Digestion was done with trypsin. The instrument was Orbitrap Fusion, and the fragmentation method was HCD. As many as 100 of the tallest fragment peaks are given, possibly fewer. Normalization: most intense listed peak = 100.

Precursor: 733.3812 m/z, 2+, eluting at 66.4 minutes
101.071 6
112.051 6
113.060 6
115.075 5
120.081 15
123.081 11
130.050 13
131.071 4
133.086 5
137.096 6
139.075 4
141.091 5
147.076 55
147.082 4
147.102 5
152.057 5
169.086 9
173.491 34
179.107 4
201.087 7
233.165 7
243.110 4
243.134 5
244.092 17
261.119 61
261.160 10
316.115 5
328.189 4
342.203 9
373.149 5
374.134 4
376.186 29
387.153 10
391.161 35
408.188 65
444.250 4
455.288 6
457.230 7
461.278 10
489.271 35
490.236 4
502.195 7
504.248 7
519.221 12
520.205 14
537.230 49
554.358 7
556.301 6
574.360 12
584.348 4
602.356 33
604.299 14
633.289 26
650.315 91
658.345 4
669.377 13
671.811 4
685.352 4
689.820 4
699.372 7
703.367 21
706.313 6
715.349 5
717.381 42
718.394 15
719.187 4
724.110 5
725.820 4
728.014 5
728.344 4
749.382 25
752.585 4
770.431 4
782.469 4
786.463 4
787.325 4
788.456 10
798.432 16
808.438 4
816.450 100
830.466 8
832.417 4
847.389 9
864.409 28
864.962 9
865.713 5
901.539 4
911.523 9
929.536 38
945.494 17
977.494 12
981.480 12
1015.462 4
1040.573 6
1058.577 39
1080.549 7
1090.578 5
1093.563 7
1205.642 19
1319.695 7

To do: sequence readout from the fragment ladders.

Converting the precursor at m/z 733.3812 (2+) to neutral mass gives 1464.748 Da.

y-ion ladder, read starting at the C-terminus, from H2O plus a proton (19.018):
y1 147.076: +128.058 = Q
y2 261.119: +114.043 = N
y3 408.188: +147.069 = F
y4 537.230: +129.042 = E
y5 650.315: +113.085 = L/I
y6 749.382: +99.067 = V
y7 864.409: +115.027 = D
y8 977.494: +113.085 = L/I
y9 1090.578: +113.084 = L/I
Last y ion to whole peptide (MH+): 375.18 = a stretch of undetermined residues

b ladder, read from the N-terminal end, beginning with a proton (1.007):
b2 261.160: +260.153 = a gap that fits F + L/I (order open)
b3 376.186: +115.026 = D
b4 489.271: +113.085 = L/I
b5 602.356: +113.085 = L/I
b6 717.381: +115.025 = D
b7 816.450: +99.069 = V
b8 929.536: +113.086 = L/I
b9 1058.577: +129.041 = E
b10 1205.642: +147.065 = F
b11 1319.695: +114.053 = N
Remainder from the last b ion to MH+ minus water: 128.05 = Q

Together the steps give <gap 260.153>DLLDVLEFNQ, with each open stretch written as its mass. Each L may be isoleucine.

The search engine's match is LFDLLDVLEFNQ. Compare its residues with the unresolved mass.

The gap of 260.153 is LF, calculated 260.152.
The peptide's calculated mass is 1464.750 Da.

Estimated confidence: almost certain, 99%
What each peak is: 816.45 (b(7)+) | 650.32 (y(5)+) | 408.19 (y(3)+) | 261.12 (y(2)+) | 147.08 (y(1)+) | 537.23 (y(4)+) | 717.38 (b(6)+) | 1058.58 (b(9)+) | 929.54 (b(8)+) | 489.27 (b(4)+) | 391.16 (y(3)-NH3+) | 602.36 (b(5)+) | 376.19 (b(3)+) | 864.41 (y(7)+) | 633.29 (y(5)-NH3+) | 749.38 (y(6)+) | 1205.64 (b(10)+) | 244.09 (y(2)-NH3+) | 798.43 (b(7)-H2O+) | 120.08 (imm F) | 520.21 (y(4)-NH3+) | 130.05 (y(1)-NH3+) | 977.49 (y(8)+) | 574.36 (a(5)+) | 519.22 (y(4)-H2O+) | 461.28 (a(4)+) | 261.16 (b(2)+) | 788.46 (a(7)+) | 847.39 (y(7)-NH3+) | 911.52 (b(8)-H2O+) | 342.20 (int(DLL)) | 1319.70 (b(11)+) | 504.25 (int(LEFN)) | 233.17 (a(2)+) | 457.23 (int(DLLD)) | 699.37 (b(6)-H2O+) | 1040.57 (b(9)-H2O+) | 101.07 (imm Q) | 243.13 (int(LE)) | 1090.58 (y(9)+) | 243.11 (y(2)-H2O+) | 584.35 (b(5)-H2O+) | 328.19 (int(LDV)) | 901.54 (a(8)+)